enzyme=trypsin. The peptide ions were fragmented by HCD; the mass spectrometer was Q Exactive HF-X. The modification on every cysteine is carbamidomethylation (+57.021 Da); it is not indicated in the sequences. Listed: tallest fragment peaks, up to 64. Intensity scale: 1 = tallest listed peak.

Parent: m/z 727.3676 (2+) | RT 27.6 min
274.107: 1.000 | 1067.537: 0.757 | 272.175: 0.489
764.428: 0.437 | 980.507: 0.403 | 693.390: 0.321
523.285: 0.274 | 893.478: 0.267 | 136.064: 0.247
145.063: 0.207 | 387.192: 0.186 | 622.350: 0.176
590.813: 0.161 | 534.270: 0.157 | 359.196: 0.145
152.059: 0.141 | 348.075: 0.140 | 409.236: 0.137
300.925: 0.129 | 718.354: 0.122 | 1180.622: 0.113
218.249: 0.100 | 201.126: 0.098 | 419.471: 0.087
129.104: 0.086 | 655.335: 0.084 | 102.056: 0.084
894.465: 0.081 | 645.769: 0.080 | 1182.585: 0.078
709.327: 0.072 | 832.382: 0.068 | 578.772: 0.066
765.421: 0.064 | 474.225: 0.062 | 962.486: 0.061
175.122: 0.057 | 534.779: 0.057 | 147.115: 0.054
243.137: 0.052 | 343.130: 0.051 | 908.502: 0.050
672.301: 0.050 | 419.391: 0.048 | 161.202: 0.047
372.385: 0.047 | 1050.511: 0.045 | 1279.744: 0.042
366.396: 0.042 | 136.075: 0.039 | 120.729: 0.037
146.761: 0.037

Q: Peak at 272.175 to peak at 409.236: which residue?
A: gap=137.061; residue=histidine (H); residue mass=137.059

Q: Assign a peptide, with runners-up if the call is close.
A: SGEISSEAAVNHPR [high]

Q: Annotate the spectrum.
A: 274.107: b3+, 1067.537: y10+, 272.175: y2+, 764.428: y7+, 980.507: y9+, 693.390: y6+, 523.285: y4+, 893.478: y8+, 145.063: b2+, 387.192: b4+, 622.350: y5+, 590.813: y11++, 534.270: y10++, 359.196: a4+, 409.236: y3+, 718.354: p-H2O++, 1180.622: y11+, 201.126: int. IS, 655.335: y12++, 102.056: immonium E, 832.382: b9+, 474.225: b5+, 962.486: y9-H2O+, 175.122: y1+, 243.137: int. EI, 672.301: b7-H2O+, 1050.511: y10-NH3+

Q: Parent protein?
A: protein-serine/threonine phosphatase (CKN69_10850, A0A2R8A1A0, Carnobacterium divergens), residues 146 to 159.

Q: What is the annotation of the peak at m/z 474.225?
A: What appears at m/z 474.225 is b5+, namely the first 5 residues (SGEIS), charge 1+.

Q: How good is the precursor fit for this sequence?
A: +17.1 ppm, based on a calculated m/z of 727.3551.

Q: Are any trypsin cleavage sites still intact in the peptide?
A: Count: 0.